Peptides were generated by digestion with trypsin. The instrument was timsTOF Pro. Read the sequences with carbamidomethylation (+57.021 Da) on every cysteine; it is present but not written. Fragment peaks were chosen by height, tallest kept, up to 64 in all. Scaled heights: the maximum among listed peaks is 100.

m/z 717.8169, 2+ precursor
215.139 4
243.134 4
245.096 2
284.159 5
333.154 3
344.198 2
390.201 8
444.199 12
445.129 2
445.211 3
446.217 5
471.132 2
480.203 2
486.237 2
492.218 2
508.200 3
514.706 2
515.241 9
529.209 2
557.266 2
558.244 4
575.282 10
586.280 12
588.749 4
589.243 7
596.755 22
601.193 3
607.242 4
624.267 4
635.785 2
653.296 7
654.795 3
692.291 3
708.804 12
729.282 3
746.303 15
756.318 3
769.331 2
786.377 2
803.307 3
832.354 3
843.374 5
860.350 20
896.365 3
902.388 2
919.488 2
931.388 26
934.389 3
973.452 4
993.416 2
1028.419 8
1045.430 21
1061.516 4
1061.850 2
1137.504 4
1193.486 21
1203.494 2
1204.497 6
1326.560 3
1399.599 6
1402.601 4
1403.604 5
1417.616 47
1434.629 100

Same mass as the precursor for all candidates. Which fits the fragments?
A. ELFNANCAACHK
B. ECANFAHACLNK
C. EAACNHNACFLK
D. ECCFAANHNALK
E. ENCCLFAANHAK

Select A (ELFNANCAACHK). Ion matches (b and y): 12 for A, 1 for B, 1 for C, 1 for D and 1 for E.

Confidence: 98%
Marked peaks: 1434.629 precursor, 931.388 y8, 596.755 y10++, 1045.430 y9, 860.350 y7, 746.303 y6, 586.280 y5, 708.804 precursor-H2O++, 444.199 y3, 575.282 b5, 515.241 y4, 390.201 b3, 1028.419 y9-NH3, 653.296 y11++, 215.139 a2, 243.134 b2, 729.282 y6-NH3, 333.154 internal-FNA, 557.266 b5-H2O, 902.388 b8-H2O, 486.237 b4-H2O, 514.706 y9-NH3++